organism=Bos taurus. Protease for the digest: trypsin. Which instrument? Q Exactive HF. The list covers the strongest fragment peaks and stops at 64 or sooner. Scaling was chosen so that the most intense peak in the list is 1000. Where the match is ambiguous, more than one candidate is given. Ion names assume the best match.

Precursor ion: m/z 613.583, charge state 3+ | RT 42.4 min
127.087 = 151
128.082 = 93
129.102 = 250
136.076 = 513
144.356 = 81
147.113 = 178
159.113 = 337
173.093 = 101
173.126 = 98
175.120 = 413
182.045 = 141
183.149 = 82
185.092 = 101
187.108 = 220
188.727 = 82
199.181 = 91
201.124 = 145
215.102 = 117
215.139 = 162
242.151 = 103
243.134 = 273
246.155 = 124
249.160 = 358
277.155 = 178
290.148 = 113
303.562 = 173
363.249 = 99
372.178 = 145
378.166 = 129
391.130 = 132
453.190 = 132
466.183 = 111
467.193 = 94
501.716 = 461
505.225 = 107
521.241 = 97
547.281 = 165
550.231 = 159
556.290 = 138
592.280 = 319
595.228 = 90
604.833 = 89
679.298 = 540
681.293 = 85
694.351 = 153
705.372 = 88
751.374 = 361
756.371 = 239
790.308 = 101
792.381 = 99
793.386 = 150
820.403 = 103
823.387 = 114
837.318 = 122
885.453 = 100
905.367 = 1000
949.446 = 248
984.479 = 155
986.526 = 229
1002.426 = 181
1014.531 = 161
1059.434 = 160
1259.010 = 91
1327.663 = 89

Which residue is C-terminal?
It is arginine (R).

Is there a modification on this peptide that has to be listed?
Yes. Modification list: oxidation on M2.

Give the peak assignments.
175.120 y1; 290.148 y2; 391.130 b3; 453.190 y7++; 501.716 y8++; 550.231 y4; 595.228 b5; 790.308 y6-H2O; 837.318 b8; 905.367 y7; 1002.426 y8; 1059.434 y9

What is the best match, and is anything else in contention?
DM[Oxidation]QFGGQGPPEEMEDR, 99%